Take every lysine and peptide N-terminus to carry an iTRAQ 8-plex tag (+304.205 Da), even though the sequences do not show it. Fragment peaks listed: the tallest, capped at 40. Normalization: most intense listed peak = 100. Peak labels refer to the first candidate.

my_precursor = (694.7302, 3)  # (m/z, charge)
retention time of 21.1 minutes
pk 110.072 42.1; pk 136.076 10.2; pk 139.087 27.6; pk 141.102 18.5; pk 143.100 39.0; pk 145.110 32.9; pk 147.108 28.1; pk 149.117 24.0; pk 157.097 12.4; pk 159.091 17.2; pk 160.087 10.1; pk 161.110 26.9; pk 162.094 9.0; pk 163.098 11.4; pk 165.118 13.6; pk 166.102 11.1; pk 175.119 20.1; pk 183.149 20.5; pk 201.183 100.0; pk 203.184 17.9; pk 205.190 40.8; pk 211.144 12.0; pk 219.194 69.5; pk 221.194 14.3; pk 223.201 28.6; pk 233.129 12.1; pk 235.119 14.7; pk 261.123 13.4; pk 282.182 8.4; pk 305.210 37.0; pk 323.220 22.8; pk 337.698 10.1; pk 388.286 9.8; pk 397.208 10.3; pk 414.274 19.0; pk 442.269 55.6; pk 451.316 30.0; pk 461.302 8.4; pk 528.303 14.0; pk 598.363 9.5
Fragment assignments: imm(H) (110.072); imm(Y) (136.076); imm(W) (159.091); a1 (414.274); b1 (442.269); y5 (528.303)
Candidate peptides:
1. HPYWPHKPIADL | uncertain, 60%

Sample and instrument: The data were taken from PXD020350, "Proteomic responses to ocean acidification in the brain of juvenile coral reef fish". Sample organism: Acanthochromis polyacanthus. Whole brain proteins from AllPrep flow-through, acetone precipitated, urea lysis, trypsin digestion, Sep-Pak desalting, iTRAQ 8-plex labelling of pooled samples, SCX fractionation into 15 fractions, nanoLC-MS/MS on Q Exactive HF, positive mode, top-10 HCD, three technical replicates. Sample details: material: whole brain; time: juvenile, 5 weeks old; extract: protein, tryptic peptides, SCX fractionated; mixed channels: control and elevated CO2 (short-term, long-term, inter-generational) for sensitive and tolerant parental phenotypes. Peptides were generated by digestion with trypsin. Measured on Q Exactive HF.